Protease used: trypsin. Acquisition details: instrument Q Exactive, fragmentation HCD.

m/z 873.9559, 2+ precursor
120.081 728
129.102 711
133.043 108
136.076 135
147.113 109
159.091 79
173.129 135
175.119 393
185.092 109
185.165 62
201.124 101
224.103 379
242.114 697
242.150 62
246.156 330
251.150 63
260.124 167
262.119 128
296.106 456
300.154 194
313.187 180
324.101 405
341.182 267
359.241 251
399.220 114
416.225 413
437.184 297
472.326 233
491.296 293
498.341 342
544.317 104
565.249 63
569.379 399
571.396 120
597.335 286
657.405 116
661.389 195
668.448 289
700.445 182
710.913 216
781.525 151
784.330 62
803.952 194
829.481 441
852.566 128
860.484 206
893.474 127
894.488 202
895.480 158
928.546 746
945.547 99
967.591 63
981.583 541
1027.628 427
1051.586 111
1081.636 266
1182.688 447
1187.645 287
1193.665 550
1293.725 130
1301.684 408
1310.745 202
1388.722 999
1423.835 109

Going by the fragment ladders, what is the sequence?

Precursor: m/z 873.9559; charge: 2+; neutral mass: 1745.897 Da.

y-ion ladder, read starting at the C-terminus, from H2O plus a proton (19.018):
y1 175.119: +156.101 = R
y2 246.156: +71.037 = A
y3 359.241: +113.085 = L/I
y4 472.326: +113.085 = L/I
y5 571.396: +99.070 = V
y6 700.445: +129.049 = E
y7 829.481: +129.036 = E
y8 928.546: +99.065 = V
y9 1027.628: +99.082 = V
y10 1187.645: +160.017 = C(+57.02)
y11 1301.684: +114.039 = N
y12 1388.722: +87.038 = S
End of the y ladder to MH+: 358.18 = a stretch of undetermined residues

The steps fix <358.18>SNC[Carbamidomethyl]VVEEVLLAR, where a mass stands for residues that they leave open. Read L as L or I.

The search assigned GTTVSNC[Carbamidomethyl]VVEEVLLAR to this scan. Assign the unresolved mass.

The gap of 358.18 is GTTV, calculated 358.185.
Peptide mass: 1745.898 Da (calculated).

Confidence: 99%
Assigned peaks: 133.043 immonium C(cam), 175.119 y(1), 242.114 b(3)-H2O, 246.156 y(2), 260.124 b(3), 341.182 b(4)-H2O, 359.241 y(3), 472.326 y(4), 571.396 y(5), 700.445 y(6), 829.481 y(7), 928.546 y(8), 1027.628 y(9), 1187.645 y(10), 1301.684 y(11), 1388.722 y(12)